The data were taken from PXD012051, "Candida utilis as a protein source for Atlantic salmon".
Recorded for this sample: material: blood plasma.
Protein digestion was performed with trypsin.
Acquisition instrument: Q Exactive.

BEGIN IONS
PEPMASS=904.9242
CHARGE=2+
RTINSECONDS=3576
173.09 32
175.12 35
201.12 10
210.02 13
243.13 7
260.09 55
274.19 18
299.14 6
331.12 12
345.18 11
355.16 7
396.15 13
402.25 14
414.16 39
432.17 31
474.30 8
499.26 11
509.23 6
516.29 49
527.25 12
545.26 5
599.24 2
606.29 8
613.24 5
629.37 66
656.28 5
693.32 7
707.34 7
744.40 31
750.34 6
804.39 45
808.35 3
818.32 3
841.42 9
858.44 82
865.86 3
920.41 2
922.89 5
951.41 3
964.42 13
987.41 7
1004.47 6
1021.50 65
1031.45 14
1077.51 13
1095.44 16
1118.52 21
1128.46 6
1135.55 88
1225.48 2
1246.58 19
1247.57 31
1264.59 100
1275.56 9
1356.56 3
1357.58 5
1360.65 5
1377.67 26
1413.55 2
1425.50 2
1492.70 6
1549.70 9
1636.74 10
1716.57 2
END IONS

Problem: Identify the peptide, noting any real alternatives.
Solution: TASGDIENYNDINQVR [firm, 99%]

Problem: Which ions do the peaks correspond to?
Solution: {"1264.59": "y(10)", "1135.55": "y(9)", "858.44": "y(7)", "629.37": "y(5)", "1021.50": "y(8)", "260.09": "SGD internal", "516.29": "y(4)", "414.16": "b(5)-H2O", "175.12": "y(1)", "173.09": "b(2)", "432.17": "b(5)", "744.40": "y(6)", "1247.57": "y(10)-NH3", "1377.67": "y(11)", "1118.52": "y(9)-NH3", "1246.58": "y(10)-H2O", "274.19": "y(2)", "402.25": "y(3)", "331.12": "ASGD internal", "527.25": "b(6)-H2O", "499.26": "y(4)-NH3", "1636.74": "y(14)", "841.42": "y(7)-NH3", "243.13": "IE internal", "1492.70": "y(12)", "299.14": "b(4)-H2O", "1004.47": "y(8)-NH3", "1360.65": "y(11)-NH3", "656.28": "b(7)-H2O", "951.41": "b(9)"}

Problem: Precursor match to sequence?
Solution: Calculation gives m/z 904.9241, hence an error of +0.1 ppm.